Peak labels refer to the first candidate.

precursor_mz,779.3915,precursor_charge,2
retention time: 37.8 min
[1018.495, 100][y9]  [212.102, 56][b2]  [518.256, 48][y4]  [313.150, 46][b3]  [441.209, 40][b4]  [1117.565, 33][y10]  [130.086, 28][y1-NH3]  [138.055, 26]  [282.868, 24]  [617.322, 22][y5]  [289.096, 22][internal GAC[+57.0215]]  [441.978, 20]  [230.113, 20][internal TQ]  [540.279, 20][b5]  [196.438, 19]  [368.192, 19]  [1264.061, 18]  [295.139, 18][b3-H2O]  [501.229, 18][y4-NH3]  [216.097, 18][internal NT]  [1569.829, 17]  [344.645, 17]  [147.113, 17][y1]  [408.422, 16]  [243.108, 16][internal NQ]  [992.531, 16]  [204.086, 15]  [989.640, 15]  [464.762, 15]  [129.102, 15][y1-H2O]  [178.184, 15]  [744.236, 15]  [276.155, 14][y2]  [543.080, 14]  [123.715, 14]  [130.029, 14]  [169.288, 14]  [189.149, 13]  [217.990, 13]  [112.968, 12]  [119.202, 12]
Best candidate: PNTQVGAC[+57.0215]IVNQEK - 0.99
Modifications: carbamidomethylation on C8; Molecular formula: C64H108N20O23S; Cleavages seen: 8 of 13; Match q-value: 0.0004; Observed mass: 1556.768 Da; Termini: one end was not made by the enzyme; Stretches of unproven order: P1-N2, G6-I9, N11-Q12

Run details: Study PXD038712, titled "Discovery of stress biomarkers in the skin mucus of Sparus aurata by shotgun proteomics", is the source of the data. Sample source (organism): Sparus aurata. Sample details: material: skin mucus; treatment: hypoxia. The peptides result from digestion with trypsin. Instrument of acquisition: Q Exactive.